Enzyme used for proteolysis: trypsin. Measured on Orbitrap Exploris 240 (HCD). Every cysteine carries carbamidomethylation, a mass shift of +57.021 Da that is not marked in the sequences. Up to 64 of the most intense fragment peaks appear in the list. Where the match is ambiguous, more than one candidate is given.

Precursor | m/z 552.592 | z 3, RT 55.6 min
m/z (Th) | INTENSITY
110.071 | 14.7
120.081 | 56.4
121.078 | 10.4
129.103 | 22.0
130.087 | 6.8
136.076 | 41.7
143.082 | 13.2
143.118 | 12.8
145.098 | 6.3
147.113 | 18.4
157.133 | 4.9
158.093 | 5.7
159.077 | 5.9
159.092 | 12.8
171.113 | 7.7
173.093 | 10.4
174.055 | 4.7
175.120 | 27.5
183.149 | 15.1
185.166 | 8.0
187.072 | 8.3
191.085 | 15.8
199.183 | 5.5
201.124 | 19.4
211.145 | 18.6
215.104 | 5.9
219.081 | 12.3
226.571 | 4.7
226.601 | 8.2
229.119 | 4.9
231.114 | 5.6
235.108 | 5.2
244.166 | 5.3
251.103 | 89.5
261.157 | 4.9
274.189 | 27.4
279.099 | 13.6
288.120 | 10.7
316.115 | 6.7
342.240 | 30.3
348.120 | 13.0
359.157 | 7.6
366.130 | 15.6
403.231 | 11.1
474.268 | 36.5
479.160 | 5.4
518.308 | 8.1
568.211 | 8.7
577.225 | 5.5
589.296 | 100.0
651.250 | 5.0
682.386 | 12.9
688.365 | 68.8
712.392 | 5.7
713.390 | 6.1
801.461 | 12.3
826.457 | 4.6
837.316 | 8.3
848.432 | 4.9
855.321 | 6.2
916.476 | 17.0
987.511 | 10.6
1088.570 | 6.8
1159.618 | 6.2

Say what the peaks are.
175.120: y1+ | 274.189: y2+ | 403.231: y3+ | 474.268: y4+ | 589.296: y5+ | 688.365: y6+ | 801.461: y7+ | 916.476: y8+ | 987.511: y9+ | 1088.570: y10+ | 279.099: b2+ | 366.130: b3+ | 568.211: b5+ | 855.321: b8+ | 158.093: y1-NH3+ | 348.120: b3-H2O+ | 479.160: b4-H2O+ | 651.250: b6-H2O+ | 837.316: b8-H2O+ | 251.103: a2+ | 145.098: internal AT-CO | 159.077: internal AD-CO | 173.093: internal AT | 187.072: internal AD | 191.085: internal SM-CO | 201.124: internal DI-CO | 215.104: internal VD | 219.081: internal SM | 229.119: internal DI | 288.120: internal TAD | 316.115: internal DAE | 359.157: internal ATAD | 136.076: imm. Y

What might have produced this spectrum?
DYSMATADIVDAEVR
Posterior probability: 99%

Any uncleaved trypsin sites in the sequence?
No missed cleavages.

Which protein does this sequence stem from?
ATP-dependent zinc metalloprotease FTSH 1, chloroplastic (FTSH1, Q39102), residues 649 to 663; it is shared, with other genes numbering 1.